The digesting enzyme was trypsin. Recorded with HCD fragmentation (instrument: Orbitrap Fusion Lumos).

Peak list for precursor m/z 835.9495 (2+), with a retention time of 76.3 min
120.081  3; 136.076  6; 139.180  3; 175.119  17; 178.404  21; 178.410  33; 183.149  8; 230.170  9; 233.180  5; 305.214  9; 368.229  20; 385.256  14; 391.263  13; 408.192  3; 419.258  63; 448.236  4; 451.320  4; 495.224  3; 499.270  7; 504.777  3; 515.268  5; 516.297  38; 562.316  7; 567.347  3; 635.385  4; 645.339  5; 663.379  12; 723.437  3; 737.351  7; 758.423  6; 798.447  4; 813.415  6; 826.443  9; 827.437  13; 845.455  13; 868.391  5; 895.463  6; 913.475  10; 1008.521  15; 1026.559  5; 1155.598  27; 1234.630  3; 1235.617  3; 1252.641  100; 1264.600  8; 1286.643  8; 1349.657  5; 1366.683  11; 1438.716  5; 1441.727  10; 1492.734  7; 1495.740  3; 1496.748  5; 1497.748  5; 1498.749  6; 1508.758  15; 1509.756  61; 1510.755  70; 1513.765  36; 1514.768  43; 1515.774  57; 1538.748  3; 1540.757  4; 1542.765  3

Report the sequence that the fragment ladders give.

The precursor m/z of 835.9495 at charge 2+ translates to a neutral mass of 1669.884 Da.

y series read C-terminus first; origin at water plus a proton (19.018):
y1 175.119: +156.101 = R
y3 385.256: +210.137 = possibly L/I + P
y4 516.297: +131.041 = M
y5 645.339: +129.042 = E
y6 758.423: +113.084 = L/I
y7 845.455: +87.032 = S
y8 1008.521: +163.066 = Y
y10 1252.641: +244.120 = possibly F + P, or L/I + M
Remainder from the last y ion to MH+: 418.25 = N with the terminal +304.21

b series, N-terminal end first, starting from the mass of a proton (1.007):
b1 419.258: +418.251 = N with the terminal +304.21
b3 663.379: +244.121 = possibly F + P, or L/I + M
b4 826.443: +163.064 = Y
b5 913.475: +87.032 = S
b6 1026.559: +113.084 = L/I
b7 1155.598: +129.039 = E
b8 1286.643: +131.045 = M
From the final b ion to the full peptide (MH+, water subtracted): 366.24 = a gap (residues unknown)

The steps fix (+304.21)-N<244.121>YSLEM<210.137>R, where a mass stands for residues that they leave open. I and L are not distinguished.

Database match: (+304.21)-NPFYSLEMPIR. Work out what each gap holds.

PF accounts for the 244.121 gap (calc. 244.121).
PI accounts for the 210.137 gap (calc. 210.137).
Total: 1669.882 Da calculated, 1669.884 Da from the precursor.

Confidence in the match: high, 99%
Labelled peaks: 175.119 is y(1); 385.256 is y(3); 516.297 is y(4); 645.339 is y(5); 758.423 is y(6); 845.455 is y(7); 1008.521 is y(8); 1252.641 is y(10); 419.258 is b(1); 663.379 is b(3); 826.443 is b(4); 913.475 is b(5); 1026.559 is b(6); 1155.598 is b(7); 1286.643 is b(8); 368.229 is y(3)-NH3; 499.270 is y(4)-NH3; 1234.630 is y(10)-H2O; 1235.617 is y(10)-NH3; 895.463 is b(5)-H2O; 391.263 is a(1); 635.385 is a(3); 798.447 is a(4); 827.437 is prec-NH3++; 408.192 is internal PFY; 495.224 is internal PFYS; 737.351 is internal PFYSLE; 120.081 is imm F; 136.076 is imm Y; 305.214 is whole tag